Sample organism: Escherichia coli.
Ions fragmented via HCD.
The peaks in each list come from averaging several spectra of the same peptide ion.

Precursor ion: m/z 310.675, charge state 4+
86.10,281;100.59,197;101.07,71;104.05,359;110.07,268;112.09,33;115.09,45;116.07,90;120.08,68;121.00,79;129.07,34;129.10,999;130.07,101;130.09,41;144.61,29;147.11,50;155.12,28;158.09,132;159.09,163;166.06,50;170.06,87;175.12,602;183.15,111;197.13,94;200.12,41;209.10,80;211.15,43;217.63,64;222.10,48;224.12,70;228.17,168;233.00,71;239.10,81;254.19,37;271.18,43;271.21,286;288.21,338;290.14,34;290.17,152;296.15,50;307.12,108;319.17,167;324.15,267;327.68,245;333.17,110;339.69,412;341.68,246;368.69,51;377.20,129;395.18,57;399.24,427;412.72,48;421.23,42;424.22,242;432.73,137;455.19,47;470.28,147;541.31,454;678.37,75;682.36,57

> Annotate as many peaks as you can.
ion	m/z
y1	175.12
y5-NH3	541.31
y3-NH3	399.24
y6-NH3 2+	339.69
imm. M	104.05
y2	288.21
imm. L/I	86.10
imm. H	110.07
int WH	324.15
b5 2+	341.68
b2	228.17
imm. W	159.09
y4-NH3	470.28
y7-NH3 2+	432.73
y1-NH3	158.09
b6 2+	377.20
b5-NH3 2+	333.17
int HA	209.10
y6-NH3	678.37
imm. Q	101.07
b5	682.36
int WHA	395.18
b6-NH3 2+	368.69
int WH-CO	296.15
b7 2+	412.72
int MWH	455.19
b2-NH3	211.15
y2-NH3	271.18
y3-NH3 2+	200.12
imm. R-NH3	112.09
y2 2+	144.61

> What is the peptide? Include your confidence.
KVMWHAAQIR
Posterior probability: 99%

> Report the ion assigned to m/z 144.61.
It is y2 2+ at m/z 144.61: the last 2 residues (IR), charge 2+.

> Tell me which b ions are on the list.
b2, b5, b6 and b7.